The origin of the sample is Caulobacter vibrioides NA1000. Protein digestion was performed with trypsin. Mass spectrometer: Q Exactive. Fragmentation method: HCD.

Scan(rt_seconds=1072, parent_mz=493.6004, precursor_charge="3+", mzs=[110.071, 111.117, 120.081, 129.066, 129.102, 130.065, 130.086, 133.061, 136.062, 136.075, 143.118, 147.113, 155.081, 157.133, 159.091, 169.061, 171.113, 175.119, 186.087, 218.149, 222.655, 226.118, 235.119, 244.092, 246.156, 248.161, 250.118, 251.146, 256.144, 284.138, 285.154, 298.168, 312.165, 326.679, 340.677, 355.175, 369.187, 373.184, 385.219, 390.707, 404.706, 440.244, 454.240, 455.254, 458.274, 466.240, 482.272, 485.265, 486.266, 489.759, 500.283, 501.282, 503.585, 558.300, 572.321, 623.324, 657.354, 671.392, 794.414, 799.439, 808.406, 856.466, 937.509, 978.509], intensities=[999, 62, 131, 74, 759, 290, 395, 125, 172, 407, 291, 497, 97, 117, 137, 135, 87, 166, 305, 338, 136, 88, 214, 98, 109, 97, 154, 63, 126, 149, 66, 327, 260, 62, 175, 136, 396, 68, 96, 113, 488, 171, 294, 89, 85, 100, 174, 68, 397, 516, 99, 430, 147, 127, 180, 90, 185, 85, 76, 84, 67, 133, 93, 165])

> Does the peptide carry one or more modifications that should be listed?
No, none to report.

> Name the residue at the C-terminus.
Lysine, K.

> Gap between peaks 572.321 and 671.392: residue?
The peaks are 99.071 apart, matching valine (V) with residue mass 99.068.

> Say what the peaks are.
110.07 immonium H
129.07 int GA
129.10 y(1)-H2O
130.09 y(1)-NH3
143.12 int AV-CO
147.11 y(1)
159.09 immonium W
171.11 int AV
186.09 int GGA
218.15 y(2)
251.15 y(4) 2+
256.14 int PW-CO
284.14 int PW
285.15 int GGAV
312.17 b(5) 2+
340.68 b(6) 2+
355.18 b(3)-H2O
369.19 b(7) 2+
373.18 b(3)
404.71 b(8) 2+
454.24 b(9) 2+
455.25 y(13) 3+
458.27 a(4)
486.27 b(4)
489.76 b(10) 2+
501.28 y(4)
572.32 y(5)
623.32 b(5)
671.39 y(6)
799.44 y(8)
808.41 b(8)
856.47 y(9)
978.51 b(10)

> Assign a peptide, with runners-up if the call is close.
{"DRTLHGGAVAPWAK": "99%"}